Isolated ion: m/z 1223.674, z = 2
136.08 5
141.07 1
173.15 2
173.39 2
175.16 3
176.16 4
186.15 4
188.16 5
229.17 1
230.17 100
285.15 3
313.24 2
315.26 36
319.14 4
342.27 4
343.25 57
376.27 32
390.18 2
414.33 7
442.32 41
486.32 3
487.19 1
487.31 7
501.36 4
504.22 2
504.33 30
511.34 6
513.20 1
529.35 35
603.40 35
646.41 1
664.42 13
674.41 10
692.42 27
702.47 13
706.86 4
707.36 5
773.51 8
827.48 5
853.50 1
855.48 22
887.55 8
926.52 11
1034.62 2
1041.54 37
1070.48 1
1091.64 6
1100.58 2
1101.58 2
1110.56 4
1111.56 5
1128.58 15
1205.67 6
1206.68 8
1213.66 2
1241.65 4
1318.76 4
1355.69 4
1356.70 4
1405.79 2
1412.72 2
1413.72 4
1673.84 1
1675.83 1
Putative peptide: [TMT6plex]-IVSYYADSINGFNAVVQK[TMT6plex] (firm)
Modifications: a TMT 6/10/11-plex tag on the N-terminus and a TMT 6/10/11-plex tag on K18
Calculated monoisotopic mass: 2445.3310 Da
Matched intensity: 92%
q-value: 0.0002
Protein's organism: Drosophila melanogaster
Fragment ions:
Imm-Y	136.08
whole tag	230.17
int ING	285.15
a1	315.26
int NGF	319.14
b1	343.25
y1	376.27
int GFNA	390.18
a2	414.33
b2	442.32
y2-18	486.32
y2-17	487.31
a3	501.36
y2	504.33
b3-18	511.34
int YYAD	513.20
b3	529.35
y3	603.40
a4	664.42
b4-18	674.41
b4	692.42
y4	702.47
y5	773.51
a5	827.48
b5	855.48
y6	887.55
b6	926.52
y7	1034.62
b7	1041.54
y8	1091.64
a8	1100.58
a8 13C	1101.58
b8-18	1110.56
b8-18 13C	1111.56
b8	1128.58
y9	1205.67
y9 13C	1206.68
a9	1213.66
b9	1241.65
y10	1318.76
b10	1355.69
b10 13C	1356.70
y11	1405.79
b11	1412.72
b13	1673.84

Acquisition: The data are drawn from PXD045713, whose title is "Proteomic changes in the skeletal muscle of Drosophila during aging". The specimen is from Drosophila melanogaster. Proteolysis: trypsin. MS2 spectra: HCD, acquired on Orbitrap Fusion.